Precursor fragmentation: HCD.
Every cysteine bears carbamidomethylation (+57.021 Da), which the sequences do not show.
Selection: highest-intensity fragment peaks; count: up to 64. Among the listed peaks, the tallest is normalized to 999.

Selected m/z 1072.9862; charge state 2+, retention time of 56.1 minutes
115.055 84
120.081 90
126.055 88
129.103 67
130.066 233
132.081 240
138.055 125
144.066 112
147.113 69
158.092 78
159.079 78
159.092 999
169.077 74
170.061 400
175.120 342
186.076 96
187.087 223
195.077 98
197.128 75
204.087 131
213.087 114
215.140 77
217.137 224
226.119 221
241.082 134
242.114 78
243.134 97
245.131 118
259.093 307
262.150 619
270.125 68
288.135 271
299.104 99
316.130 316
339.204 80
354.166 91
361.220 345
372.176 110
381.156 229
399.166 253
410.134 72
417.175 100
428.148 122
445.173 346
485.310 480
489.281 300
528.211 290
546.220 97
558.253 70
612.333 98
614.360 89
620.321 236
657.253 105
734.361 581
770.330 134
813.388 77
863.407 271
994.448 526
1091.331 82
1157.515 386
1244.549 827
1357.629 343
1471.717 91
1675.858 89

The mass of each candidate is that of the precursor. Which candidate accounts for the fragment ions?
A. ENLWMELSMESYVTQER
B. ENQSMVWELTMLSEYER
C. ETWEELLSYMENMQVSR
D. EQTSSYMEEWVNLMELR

C
Matching the b and y ions to the spectrum gives 1 for A, 1 for B, 13 for C and 1 for D.

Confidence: confident, 99%
Assigned peaks: {"y_1-NH3": 158.09, "W immonium": 159.09, "y_1": 175.12, "b_2-H2O": 213.09, "internal EL-CO": 215.14, "internal EE-H2O": 241.08, "internal EL": 243.13, "internal EE": 259.09, "y_2": 262.15, "internal TW-H2O": 270.13, "internal TW": 288.14, "internal WE": 316.13, "internal EEL-H2O": 354.17, "y_3": 361.22, "internal EEL": 372.18, "b_3-H2O": 399.17, "b_3": 417.18, "internal WEE": 445.17, "y_4": 489.28, "b_4-H2O": 528.21, "b_4": 546.22, "y_5": 620.32, "b_5-H2O": 657.25, "y_6": 734.36, "b_6-H2O": 770.33, "y_7": 863.41, "y_8": 994.45, "y_9": 1157.52, "y_10": 1244.55, "y_11": 1357.63}